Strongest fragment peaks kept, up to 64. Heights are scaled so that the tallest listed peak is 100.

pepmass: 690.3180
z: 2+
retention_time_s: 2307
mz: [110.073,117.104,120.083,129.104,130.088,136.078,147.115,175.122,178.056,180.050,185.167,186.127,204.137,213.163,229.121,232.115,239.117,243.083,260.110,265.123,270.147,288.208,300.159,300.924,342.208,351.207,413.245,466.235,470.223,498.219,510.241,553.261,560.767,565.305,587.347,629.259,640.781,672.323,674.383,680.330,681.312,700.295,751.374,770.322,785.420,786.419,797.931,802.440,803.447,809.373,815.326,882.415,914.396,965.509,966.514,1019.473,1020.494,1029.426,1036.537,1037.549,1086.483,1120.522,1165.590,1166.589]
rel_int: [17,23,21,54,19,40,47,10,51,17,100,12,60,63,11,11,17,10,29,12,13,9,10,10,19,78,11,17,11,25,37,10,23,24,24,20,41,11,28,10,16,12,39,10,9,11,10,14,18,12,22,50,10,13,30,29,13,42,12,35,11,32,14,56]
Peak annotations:
351.207: y3
204.137: y2
129.104: y1-H2O
882.415: y8
147.115: y1
1029.426: b9
640.781: y11++
751.374: y7
510.241: y9++
1120.522: y10
260.110: b2
1019.473: y9
498.219: b4
565.305: y5
560.767: y10++
815.326: b7
120.083: immonium F
629.259: b5
130.088: y1-NH3
239.117: int TH
466.235: y4
110.073: immonium H
681.312: precursor-H2O++
186.127: y2-H2O
700.295: b6
470.223: a4
232.115: a2
680.330: y6
914.396: b8
Putative IDs:
1. VC(+57.02)THMADVDFGK - 0.99
Mods: carbamidomethylation on C2
Molecular formula: C58H90N16O19S2
Calculated mass: 1378.6010 Da
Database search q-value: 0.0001
Observed mass: 1378.621 Da
Stretches of unproven order: none
Likely co-fragmented peptide: IVEAYQSPETIK/2 at m/z 689.38, with b2 213.163, b3 342.208, b4 413.245, y5 587.347, y6 674.383, y7 802.440, y8 965.509, y9 1036.537, y10 1165.590

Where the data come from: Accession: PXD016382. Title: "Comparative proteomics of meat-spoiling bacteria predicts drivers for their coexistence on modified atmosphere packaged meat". Recorded for this sample: material: bacterial cells; medium: meat simulation medium; time: exponential growth phase. The enzyme used for digestion was trypsin. Precursors were fragmented using HCD; instrument: Q Exactive HF-X.